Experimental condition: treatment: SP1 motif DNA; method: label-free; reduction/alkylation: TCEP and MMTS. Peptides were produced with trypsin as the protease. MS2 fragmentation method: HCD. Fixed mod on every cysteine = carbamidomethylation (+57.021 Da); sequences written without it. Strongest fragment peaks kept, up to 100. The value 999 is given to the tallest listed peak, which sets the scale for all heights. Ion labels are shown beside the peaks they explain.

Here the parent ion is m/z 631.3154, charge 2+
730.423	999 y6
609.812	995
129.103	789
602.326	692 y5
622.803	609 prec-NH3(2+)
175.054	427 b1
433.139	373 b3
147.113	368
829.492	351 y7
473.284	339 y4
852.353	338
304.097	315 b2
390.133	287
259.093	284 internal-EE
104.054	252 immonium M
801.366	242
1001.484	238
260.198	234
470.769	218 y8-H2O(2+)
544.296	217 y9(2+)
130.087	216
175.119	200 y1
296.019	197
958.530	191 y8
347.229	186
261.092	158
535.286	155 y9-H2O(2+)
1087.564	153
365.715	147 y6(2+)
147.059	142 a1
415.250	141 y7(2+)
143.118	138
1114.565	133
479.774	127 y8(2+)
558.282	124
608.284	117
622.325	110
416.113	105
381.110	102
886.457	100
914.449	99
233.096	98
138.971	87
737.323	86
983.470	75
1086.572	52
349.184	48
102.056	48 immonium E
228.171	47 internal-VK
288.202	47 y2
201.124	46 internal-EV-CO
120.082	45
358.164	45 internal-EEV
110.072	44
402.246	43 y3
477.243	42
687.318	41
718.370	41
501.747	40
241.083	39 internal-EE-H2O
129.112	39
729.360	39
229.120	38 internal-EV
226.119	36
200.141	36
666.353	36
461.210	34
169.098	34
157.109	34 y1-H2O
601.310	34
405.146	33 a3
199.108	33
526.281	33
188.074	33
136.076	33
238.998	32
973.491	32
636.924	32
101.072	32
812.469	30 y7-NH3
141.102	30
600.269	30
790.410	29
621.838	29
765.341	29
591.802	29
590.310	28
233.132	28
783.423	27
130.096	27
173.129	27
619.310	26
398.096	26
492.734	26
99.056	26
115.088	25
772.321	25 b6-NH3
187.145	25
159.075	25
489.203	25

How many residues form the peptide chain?
10 amino acid residues.

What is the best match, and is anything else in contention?
(+43.01)-MEEVKEANIR (99%)